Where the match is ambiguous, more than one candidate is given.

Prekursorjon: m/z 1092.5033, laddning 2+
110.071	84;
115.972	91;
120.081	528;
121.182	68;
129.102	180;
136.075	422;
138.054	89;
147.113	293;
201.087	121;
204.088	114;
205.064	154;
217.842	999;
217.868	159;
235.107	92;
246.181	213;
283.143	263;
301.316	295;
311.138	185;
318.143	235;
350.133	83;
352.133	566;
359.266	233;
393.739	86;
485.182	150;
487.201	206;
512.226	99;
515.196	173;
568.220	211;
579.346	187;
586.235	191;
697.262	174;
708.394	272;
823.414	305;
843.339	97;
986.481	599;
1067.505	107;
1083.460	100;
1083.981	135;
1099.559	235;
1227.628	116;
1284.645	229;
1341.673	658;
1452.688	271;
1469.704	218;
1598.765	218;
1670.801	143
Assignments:
mz,ion
120.081,imm. F
129.102,y1-H2O
136.075,imm. Y
147.113,y1
201.087,internal AE
205.064,b2
235.107,internal YA
246.181,y2
283.143,internal FY-CO
311.138,internal FY
350.133,internal EGY
352.133,b3
359.266,y3
485.182,internal CFYA
487.201,a4
515.196,b4
568.220,b5-H2O
579.346,y5
586.235,b5
697.262,b6-H2O
708.394,y6
823.414,y7
843.339,b7
986.481,y8
1083.981,precursor-NH3 2+
1099.559,y9
1227.628,y10
1284.645,y11
1341.673,y12
1452.688,y13-NH3
1598.765,y14
Likeliest peptide: TCFYAEQGGQIYDEGYLVK (confidence 0.99)
Formula: C99H142N22O32S | Theoretical neutral mass: 2182.9881 Da | Precursor error: +1.8 ppm | Intensity explained: 73% | Bond coverage: 15 of 18 | From protein: Alanine--tRNA ligase, cytoplasmic (Aars1, Q8BGQ7) | Species: Mus musculus | Observed mass: 2182.992 Da

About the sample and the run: Sample source (organism): Mus musculus. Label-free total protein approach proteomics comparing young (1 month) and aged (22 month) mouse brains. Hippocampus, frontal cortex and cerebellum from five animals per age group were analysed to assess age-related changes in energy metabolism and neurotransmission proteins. Conditions of this sample: strain: C57BL/10J; extract: SDS lysate, MED FASP LysC and trypsin digest. The peptides result from digestion with trypsin. The mass spectrometer used was Q Exactive HF, with HCD as the fragmentation method.